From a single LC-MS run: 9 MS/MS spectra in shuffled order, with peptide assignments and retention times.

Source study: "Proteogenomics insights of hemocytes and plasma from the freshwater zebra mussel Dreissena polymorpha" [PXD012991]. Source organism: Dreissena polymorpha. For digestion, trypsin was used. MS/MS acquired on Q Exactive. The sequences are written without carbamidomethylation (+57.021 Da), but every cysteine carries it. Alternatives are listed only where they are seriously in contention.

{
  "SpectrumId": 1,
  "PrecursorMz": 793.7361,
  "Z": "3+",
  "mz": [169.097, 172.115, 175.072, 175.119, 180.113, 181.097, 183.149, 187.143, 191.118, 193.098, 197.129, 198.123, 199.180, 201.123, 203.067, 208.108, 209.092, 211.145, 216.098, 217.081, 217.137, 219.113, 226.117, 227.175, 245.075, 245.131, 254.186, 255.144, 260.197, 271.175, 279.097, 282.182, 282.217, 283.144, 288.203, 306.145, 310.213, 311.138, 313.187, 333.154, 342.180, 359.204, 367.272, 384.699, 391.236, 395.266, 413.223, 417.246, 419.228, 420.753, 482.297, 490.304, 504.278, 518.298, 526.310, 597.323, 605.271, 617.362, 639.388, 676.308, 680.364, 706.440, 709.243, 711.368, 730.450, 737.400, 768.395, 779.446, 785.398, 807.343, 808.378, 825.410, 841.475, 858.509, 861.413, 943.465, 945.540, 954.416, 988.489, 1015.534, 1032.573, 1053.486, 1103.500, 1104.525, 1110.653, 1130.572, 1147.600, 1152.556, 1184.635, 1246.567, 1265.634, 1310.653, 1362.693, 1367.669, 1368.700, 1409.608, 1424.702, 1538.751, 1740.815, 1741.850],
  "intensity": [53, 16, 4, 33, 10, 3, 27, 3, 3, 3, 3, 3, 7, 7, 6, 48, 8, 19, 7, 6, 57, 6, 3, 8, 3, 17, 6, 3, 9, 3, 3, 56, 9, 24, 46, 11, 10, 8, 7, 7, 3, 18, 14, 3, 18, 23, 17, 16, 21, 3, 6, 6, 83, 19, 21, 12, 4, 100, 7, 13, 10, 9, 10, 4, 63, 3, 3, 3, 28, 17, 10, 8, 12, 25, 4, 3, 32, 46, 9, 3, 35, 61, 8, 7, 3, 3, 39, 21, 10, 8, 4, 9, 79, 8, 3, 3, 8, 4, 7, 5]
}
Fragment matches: 169.097 (internal PA), 175.072 (internal SS), 175.119 (y1), 183.149 (internal IP-CO), 199.180 (internal II-CO), 201.123 (internal IS), 203.067 (internal SD), 211.145 (internal IP), 216.098 (internal SQ), 217.081 (internal SE), 217.137 (a2), 227.175 (internal II), 245.131 (b2), 271.175 (y2-NH3), 279.097 (internal YD), 282.182 (internal IPA), 288.203 (y2), 342.180 (b3), 395.266 (internal IPAI), 413.223 (b4), 417.246 (y3), 420.753 (y7-H2O^2), 482.297 (internal PAIIS), 504.278 (y4), 526.310 (b5), 597.323 (internal PAIISD), 617.362 (y5), 639.388 (b6), 730.450 (y6), 841.475 (y7-NH3), 858.509 (y7), 945.540 (y8), 1015.534 (y9-NH3), 1032.573 (y9), 1130.572 (y10-NH3), 1147.600 (y10), 1310.653 (y11), 1367.669 (y12), 1424.702 (y13), 1538.751 (y14), 1740.815 (y16)
Peptide candidates:
1. MIPAIISDNGGYDSSQLISELR	0.99
Further peaks fit a co-eluting peptide: QPPLVVFMAMDSPR, charge 2, m/z 794.41; its peaks: 226.117 (b2), 359.204 (y3), 605.271 (y5), 676.308 (y6), 954.416 (y8), 1053.486 (y9), 1152.556 (y10), 1265.634 (y11), 1362.693 (y12)
RT (min): 80.8

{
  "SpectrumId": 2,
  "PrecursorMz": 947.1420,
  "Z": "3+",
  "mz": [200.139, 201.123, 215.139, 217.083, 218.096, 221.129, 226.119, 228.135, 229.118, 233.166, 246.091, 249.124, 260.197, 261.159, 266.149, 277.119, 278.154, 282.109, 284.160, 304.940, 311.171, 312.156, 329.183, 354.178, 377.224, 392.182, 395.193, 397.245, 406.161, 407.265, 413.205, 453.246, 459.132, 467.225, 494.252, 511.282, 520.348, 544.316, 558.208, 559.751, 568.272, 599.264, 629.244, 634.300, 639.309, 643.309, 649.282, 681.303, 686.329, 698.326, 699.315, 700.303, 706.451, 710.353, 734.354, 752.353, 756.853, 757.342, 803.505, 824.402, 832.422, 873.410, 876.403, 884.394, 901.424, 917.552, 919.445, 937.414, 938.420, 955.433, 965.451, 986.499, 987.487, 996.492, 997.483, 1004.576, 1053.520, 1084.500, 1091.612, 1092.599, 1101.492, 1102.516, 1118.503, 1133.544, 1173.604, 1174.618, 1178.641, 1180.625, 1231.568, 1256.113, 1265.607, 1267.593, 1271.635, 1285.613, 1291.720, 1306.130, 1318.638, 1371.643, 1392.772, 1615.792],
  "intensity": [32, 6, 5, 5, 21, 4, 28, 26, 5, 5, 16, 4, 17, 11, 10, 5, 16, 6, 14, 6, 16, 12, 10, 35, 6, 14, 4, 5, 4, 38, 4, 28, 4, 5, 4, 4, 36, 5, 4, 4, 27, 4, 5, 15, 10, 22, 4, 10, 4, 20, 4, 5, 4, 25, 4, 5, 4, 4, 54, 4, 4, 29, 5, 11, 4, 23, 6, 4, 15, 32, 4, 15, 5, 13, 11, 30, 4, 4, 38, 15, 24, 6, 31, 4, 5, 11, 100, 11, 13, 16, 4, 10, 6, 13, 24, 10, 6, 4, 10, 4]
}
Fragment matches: 200.139 (internal QV-CO), 201.123 (internal IS), 215.139 (internal TI), 217.083 (internal DT), 218.096 (a2), 226.119 (internal PQ), 228.135 (internal QV), 229.118 (internal LD), 233.166 (internal IF-CO), 246.091 (b2), 260.197 (y2), 261.159 (internal IF), 266.149 (internal PSV-H2O), 284.160 (internal PSV), 354.178 (internal PQQ), 392.182 (internal YLD), 397.245 (internal PSVI), 407.265 (y3), 453.246 (internal PQQV), 520.348 (y4), 544.316 (internal PSVIF), 568.272 (internal PQQVD), 599.264 (b5), 639.309 (internal PQQVDA), 681.303 (b6-NH3), 698.326 (b6), 706.451 (y6), 803.505 (y7), 884.394 (b8), 917.552 (y8), 937.414 (b9-H2O), 938.420 (b9-NH3), 955.433 (b9), 1004.576 (y9), 1091.612 (y10), 1118.503 (b10), 1178.641 (y11), 1231.568 (b11), 1291.720 (y12), 1392.772 (y13)
Peptide candidates:
1. NMPQQVDAAYLDTTISSSNPSVIFIK	0.99
RT (min): 80.9

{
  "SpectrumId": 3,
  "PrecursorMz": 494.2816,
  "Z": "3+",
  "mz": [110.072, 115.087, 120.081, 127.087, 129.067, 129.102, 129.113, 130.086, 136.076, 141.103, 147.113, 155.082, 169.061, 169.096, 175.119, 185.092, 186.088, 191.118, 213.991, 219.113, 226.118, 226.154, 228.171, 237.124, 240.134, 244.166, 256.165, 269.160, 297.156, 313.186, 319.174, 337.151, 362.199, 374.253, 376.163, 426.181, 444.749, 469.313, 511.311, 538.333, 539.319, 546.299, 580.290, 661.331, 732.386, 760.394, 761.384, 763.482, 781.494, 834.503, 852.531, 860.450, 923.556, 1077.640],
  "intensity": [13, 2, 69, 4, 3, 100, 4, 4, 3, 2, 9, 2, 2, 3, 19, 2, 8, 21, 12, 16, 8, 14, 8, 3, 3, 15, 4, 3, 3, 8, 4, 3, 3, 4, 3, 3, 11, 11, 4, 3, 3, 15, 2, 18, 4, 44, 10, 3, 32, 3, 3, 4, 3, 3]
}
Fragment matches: 120.081 (immonium F), 129.102 (y1-H2O), 130.086 (y1-NH3), 147.113 (y1), 191.118 (a2), 219.113 (b2), 226.118 (internal GPA), 226.154 (y2-H2O), 240.134 (internal PAA), 244.166 (y2), 297.156 (internal GPAA), 313.186 (internal PSK), 469.313 (y4), 538.333 (internal PSKPK), 539.319 (y11^2), 763.482 (y7-H2O), 781.494 (y7), 852.531 (y8), 1077.640 (y11)
Peptide candidates:
1. FAGQGPAAPSKPKPK	0.99
RT (min): 16.1

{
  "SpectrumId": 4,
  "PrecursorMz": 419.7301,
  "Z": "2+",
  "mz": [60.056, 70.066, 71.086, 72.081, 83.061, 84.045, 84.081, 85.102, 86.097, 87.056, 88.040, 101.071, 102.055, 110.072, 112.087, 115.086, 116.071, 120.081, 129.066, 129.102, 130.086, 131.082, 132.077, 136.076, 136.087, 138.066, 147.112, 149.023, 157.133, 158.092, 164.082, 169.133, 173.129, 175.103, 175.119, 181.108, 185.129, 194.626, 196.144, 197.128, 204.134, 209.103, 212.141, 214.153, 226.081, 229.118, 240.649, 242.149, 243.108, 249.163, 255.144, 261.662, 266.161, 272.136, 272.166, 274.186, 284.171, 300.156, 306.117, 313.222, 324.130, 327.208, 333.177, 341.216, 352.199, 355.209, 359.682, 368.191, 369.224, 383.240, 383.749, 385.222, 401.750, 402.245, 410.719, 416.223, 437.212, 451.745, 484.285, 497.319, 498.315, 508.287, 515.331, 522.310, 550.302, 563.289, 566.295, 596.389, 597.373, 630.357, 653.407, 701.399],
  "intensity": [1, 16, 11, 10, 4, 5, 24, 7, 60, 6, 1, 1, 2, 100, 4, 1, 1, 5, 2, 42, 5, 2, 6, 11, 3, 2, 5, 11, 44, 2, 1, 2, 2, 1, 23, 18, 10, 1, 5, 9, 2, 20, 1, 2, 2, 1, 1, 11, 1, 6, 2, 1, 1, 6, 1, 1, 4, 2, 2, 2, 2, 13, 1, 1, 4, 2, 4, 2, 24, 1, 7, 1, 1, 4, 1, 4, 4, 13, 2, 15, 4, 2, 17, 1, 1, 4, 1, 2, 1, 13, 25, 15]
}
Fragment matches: 86.097 (immonium L/I), 87.056 (immonium N), 88.040 (immonium D), 110.072 (immonium H), 112.087 (immonium R-NH3), 158.092 (y1-NH3), 175.119 (y1), 181.108 (a2), 209.103 (b2), 272.136 (y2-NH3), 300.156 (internal ADL), 306.117 (b3-H2O), 324.130 (b3), 341.216 (internal LLN), 385.222 (y3-NH3), 402.245 (y3), 410.719 (prec-H2O^2), 437.212 (b4), 497.319 (y4-H2O), 515.331 (y4), 550.302 (b5), 630.357 (y5), 701.399 (y6)
Peptide candidates:
1. HADLLNR	0.99
RT (min): 20.9

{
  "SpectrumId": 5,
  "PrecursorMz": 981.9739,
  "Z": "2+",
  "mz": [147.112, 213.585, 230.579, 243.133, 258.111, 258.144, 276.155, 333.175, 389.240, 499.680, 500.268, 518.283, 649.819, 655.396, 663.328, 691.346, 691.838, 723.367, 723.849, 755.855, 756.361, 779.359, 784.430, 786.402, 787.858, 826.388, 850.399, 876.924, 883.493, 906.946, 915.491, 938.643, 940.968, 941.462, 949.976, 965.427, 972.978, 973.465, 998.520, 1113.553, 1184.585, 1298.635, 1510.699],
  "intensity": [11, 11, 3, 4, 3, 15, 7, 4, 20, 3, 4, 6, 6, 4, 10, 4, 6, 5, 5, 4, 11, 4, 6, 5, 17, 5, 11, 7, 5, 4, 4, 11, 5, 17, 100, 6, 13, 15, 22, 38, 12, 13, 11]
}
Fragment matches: 147.112 (y1), 243.133 (internal EL), 258.144 (y2-H2O), 276.155 (y2), 389.240 (y3), 500.268 (y4-H2O), 518.283 (y4), 649.819 (b11^2), 655.396 (b5), 779.359 (y6), 784.430 (b6), 786.402 (y7-CH4SO), 787.858 (b13^2), 850.399 (y7), 883.493 (b7), 949.976 (prec-CH4SO^2), 965.427 (y8), 972.978 (prec-H2O^2), 973.465 (prec-NH3^2), 998.520 (b8), 1113.553 (b9), 1184.585 (b10), 1298.635 (b11)
Peptide candidates:
1. RKLQEEVDDANM(+15.99)ELEK	0.99
RT (min): 33.2

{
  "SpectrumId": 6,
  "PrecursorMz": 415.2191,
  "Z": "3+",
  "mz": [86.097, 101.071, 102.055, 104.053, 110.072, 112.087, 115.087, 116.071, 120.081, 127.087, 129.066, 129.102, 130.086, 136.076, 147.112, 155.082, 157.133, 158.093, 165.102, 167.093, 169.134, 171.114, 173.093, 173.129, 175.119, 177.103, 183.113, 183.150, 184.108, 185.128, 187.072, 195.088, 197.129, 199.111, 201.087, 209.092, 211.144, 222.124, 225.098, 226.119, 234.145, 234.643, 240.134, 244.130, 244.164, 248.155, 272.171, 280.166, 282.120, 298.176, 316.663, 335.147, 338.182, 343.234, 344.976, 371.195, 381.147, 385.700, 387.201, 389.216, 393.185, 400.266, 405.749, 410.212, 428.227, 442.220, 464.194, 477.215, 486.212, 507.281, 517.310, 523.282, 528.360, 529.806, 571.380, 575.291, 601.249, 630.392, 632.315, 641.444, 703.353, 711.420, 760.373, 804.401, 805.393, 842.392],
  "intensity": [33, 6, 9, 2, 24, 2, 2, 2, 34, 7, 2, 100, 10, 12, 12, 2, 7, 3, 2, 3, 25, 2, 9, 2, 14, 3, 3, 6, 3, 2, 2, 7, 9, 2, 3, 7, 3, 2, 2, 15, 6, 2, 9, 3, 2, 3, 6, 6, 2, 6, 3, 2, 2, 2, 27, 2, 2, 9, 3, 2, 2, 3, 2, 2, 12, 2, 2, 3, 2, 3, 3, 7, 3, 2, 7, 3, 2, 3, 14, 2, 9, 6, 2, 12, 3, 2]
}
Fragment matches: 110.072 (immonium H), 120.081 (immonium F), 129.102 (y1-H2O), 130.086 (y1-NH3), 147.112 (y1), 177.103 (y3-H2O^2), 226.119 (b2-H2O), 234.145 (y2), 244.130 (b2), 280.166 (internal PVT-H2O), 282.120 (internal GHS), 298.176 (internal PVT), 316.663 (y6^2), 410.212 (y4-H2O), 428.227 (y4), 523.282 (b5-H2O), 575.291 (y5), 632.315 (y6), 703.353 (y7), 804.401 (y8)
Peptide candidates:
1. DKPVTAGFGHSK	0.99
RT (min): 17.2

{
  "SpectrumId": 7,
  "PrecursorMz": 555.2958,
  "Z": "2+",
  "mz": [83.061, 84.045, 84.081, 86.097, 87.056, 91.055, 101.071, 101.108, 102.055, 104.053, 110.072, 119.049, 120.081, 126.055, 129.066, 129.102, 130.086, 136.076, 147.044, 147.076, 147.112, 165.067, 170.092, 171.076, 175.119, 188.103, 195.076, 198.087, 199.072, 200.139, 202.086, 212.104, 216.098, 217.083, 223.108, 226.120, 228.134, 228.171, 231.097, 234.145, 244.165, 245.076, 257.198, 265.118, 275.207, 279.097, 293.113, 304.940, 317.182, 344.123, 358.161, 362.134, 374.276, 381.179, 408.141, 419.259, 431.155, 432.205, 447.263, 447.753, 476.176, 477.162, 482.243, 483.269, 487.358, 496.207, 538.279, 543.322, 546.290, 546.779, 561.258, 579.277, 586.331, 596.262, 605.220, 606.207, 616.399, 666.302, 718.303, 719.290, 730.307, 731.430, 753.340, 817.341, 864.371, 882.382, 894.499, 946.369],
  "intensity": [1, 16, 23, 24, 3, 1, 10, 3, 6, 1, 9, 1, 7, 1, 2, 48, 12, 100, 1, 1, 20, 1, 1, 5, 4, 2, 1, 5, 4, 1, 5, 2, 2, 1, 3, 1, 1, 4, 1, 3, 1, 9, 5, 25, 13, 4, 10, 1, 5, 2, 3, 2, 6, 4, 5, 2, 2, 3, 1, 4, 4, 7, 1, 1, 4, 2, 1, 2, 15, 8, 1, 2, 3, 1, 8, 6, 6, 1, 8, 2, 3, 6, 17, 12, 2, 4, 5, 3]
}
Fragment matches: 84.045 (immonium E-H2O), 84.081 (immonium K-NH3), 86.097 (immonium L/I), 101.071 (a1), 101.108 (immonium K), 102.055 (immonium E), 129.102 (y1-H2O), 130.086 (y1-NH3), 136.076 (immonium Y), 147.112 (y1), 188.103 (a2), 198.087 (b2-H2O), 199.072 (b2-NH3), 216.098 (b2), 217.083 (internal DE-CO), 228.171 (internal VK), 245.076 (internal DE), 257.198 (y2-H2O), 275.207 (y2), 279.097 (internal YD), 358.161 (internal DEI), 362.134 (b3-NH3), 374.276 (y3), 408.141 (internal YDE), 447.753 (y7^2), 476.176 (b4-H2O), 477.162 (b4-NH3), 482.243 (b8^2), 487.358 (y4), 546.290 (prec-H2O^2), 546.779 (prec-NH3^2), 605.220 (b5-H2O), 606.207 (b5-NH3), 616.399 (y5), 718.303 (b6-H2O), 719.290 (b6-NH3), 731.430 (y6), 894.499 (y7)
Peptide candidates:
1. QSYDEIVKK	0.99
Further peaks fit a co-eluting peptide: YESSFDM(+15.99)SK, charge 2, m/z 555.23; its peaks: 234.145 (y2), 293.113 (b2), 381.179 (y3), 496.207 (y4), 730.307 (y6), 817.341 (y7)
RT (min): 25.9

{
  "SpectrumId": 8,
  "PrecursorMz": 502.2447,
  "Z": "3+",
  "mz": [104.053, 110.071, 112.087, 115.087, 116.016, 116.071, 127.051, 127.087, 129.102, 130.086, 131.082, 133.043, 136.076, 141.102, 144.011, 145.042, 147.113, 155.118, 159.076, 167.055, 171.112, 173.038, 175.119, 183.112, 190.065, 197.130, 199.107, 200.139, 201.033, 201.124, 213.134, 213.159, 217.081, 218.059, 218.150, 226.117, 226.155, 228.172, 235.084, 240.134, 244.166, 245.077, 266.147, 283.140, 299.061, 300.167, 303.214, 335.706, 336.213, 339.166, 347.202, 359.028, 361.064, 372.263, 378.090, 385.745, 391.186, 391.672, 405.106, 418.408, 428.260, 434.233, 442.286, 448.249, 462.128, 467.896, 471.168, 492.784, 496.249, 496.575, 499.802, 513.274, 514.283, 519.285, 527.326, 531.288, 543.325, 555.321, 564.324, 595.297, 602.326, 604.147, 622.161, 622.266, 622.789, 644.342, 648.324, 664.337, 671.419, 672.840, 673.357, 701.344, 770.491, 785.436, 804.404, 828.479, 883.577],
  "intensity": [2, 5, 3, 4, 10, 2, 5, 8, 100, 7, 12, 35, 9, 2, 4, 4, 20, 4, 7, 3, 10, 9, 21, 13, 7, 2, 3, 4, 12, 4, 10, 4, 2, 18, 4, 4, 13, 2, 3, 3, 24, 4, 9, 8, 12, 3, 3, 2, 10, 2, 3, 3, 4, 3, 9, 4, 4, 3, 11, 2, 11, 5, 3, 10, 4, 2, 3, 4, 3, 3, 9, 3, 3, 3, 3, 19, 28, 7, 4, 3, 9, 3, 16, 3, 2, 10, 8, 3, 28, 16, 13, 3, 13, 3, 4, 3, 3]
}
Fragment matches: 129.102 (y1-H2O), 130.086 (y1-NH3), 133.043 (a1), 147.113 (y1), 190.065 (a2), 218.059 (b2), 226.155 (y2-H2O), 244.166 (y2), 300.167 (internal KGN), 336.213 (y6^2), 372.263 (y3), 378.090 (b3), 385.745 (y7^2), 405.106 (internal CED), 428.260 (internal KGNK), 442.286 (y8^2), 462.128 (internal GCED), 496.249 (prec-H2O^3), 496.575 (prec-NH3^3), 499.802 (y9^2), 543.325 (y5), 555.321 (y10-H2O^2), 564.324 (y10^2), 604.147 (b5-H2O), 622.161 (b5), 644.342 (y11^2), 664.337 (y12-NH3^2), 671.419 (y6), 672.840 (y12^2), 770.491 (y7), 883.577 (y8)
Peptide candidates:
1. CGCEDIVKGNKPK	0.99
RT (min): 16.8

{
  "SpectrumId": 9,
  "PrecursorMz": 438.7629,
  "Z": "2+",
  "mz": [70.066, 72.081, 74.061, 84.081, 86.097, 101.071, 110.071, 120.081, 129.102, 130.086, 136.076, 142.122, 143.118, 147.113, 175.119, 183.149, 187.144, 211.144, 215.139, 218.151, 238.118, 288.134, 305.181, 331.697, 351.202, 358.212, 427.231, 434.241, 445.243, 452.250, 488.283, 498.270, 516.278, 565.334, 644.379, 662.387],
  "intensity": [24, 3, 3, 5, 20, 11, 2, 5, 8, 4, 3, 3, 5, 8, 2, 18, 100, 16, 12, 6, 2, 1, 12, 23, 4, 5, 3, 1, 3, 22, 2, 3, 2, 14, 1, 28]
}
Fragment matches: 70.066 (immonium P), 74.061 (a1), 84.081 (immonium K-NH3), 86.097 (immonium L/I), 120.081 (immonium F), 129.102 (y1-H2O), 130.086 (y1-NH3), 147.113 (y1), 183.149 (internal LP-CO), 187.144 (a2), 211.144 (internal LP), 215.139 (b2), 218.151 (y2), 305.181 (y3), 331.697 (y6^2), 358.212 (internal PLF), 434.241 (y4-H2O), 445.243 (internal PLFS), 452.250 (y4), 516.278 (internal PLFSA), 565.334 (y5), 644.379 (y6-H2O), 662.387 (y6)
Peptide candidates:
1. TLPLFSAK	0.99
RT (min): 57.8